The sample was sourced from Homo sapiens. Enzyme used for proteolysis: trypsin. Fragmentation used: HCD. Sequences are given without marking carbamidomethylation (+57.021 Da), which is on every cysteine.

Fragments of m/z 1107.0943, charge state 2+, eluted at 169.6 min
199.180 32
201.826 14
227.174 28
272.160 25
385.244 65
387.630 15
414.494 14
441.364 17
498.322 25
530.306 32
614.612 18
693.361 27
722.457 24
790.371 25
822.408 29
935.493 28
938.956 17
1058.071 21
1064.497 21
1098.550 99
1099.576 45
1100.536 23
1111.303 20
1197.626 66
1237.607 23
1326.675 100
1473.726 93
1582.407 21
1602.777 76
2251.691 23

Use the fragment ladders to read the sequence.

The neutral mass is 2212.174 Da for the 2+ precursor at m/z 1107.0943.

Start at 19.018 (water plus a proton) and follow the y series from the C-terminus:
y 530.306: +511.288 = a gap, left open
y 693.361: +163.055 = Y
y 822.408: +129.047 = E
y 935.493: +113.085 = L/I
y 1098.550: +163.057 = Y
y 1197.626: +99.076 = V
y 1326.675: +129.049 = E
y 1473.726: +147.051 = F
y 1602.777: +129.051 = E
From: last y ion; to: whole peptide (MH+); difference: 610.40 = a gap, left open

Start at 1.007 (a proton) and follow the b series from the N-terminus:
b2 227.174: +226.167 = possibly L/I + L/I
b4 385.244: +158.070 = a gap that could be A + S, or G + T
b5 498.322: +113.078 = L/I

Between the cleavages of b 498.322 and y 1602.777, by the precursor mass: 113.09 = L/I

Reading, N- to C-terminus: [226.167][158.070]LLEFEVYLEY[511.288] (unresolved stretches are given as masses). Leu and Ile weigh the same, so both are written L.

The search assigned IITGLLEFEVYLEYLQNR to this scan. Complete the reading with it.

The gap of 226.167 is II, calculated 226.168.
The gap of 158.070 is TG, calculated 158.069.
The gap of 511.288 is LQNR, calculated 511.287.
The peptide's calculated mass is 2212.178 Da.

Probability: 0.99
Explained peaks:
  199.180 a2
  227.174 b2
  272.160 internal ITG
  385.244 b4
  498.322 b5
  530.306 y4
  693.361 y5
  722.457 b7-H2O
  822.408 y6
  935.493 y7
  1098.550 y8
  1197.626 y9
  1326.675 y10
  1473.726 y11
  1602.777 y12